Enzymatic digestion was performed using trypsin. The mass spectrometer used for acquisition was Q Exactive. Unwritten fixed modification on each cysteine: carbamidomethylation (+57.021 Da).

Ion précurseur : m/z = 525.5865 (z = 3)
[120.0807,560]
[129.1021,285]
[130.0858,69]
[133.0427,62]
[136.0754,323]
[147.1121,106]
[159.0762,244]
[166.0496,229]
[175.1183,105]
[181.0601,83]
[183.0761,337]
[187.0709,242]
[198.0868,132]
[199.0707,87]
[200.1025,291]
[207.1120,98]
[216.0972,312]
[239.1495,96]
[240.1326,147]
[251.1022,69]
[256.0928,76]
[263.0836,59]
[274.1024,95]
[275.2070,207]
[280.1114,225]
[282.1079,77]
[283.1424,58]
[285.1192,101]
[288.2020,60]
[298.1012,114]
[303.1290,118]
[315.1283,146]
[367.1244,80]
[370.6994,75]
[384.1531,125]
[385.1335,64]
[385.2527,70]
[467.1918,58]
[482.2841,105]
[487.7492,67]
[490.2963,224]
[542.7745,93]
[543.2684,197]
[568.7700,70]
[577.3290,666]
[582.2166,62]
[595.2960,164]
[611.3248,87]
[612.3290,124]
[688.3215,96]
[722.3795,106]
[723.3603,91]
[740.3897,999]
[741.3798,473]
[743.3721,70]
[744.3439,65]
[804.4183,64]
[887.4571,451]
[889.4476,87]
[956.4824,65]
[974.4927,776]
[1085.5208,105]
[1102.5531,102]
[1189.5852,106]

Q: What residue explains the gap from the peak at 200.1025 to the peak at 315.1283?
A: Here the gap is 115.0258, a match for aspartate (D) with its residue mass of 115.0269.

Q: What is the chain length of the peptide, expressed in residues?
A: Number of residues: 14.

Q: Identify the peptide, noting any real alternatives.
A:
1. AQDASQSFYSSQKK (secure)

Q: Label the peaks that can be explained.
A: 120.08 imm. F, 129.10 y_1-H2O, 130.09 y_1-NH3, 136.08 imm. Y, 147.11 y_1, 159.08 int. AS, 183.08 b_2-NH3, 187.07 int. DA, 198.09 int. SQ-H2O, 200.10 b_2, 216.10 int. SQ, 251.10 int. YS, 256.09 int. DAS-H2O, 274.10 int. DAS, 275.21 y_2, 285.12 int. SQS-H2O, 298.10 b_3-NH3, 303.13 int. SQS, 315.13 b_3, 370.70 y_6²⁺, 385.25 y_3-H2O, 487.75 y_8²⁺, 490.30 y_4, 542.77 y_9-H2O²⁺, 543.27 y_9-NH3²⁺, 577.33 y_5, 595.30 y_10²⁺, 688.32 y_12²⁺, 722.38 y_6-H2O, 723.36 y_6-NH3, 740.39 y_6, 887.46 y_7, 956.48 y_8-H2O, 974.49 y_8, 1085.52 y_9-NH3, 1102.55 y_9, 1189.59 y_10

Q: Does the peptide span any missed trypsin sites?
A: 1, located after K13.

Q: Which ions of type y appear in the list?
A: y1, y2, y4, y5, y6, y7, y8, y9, y10 and y12.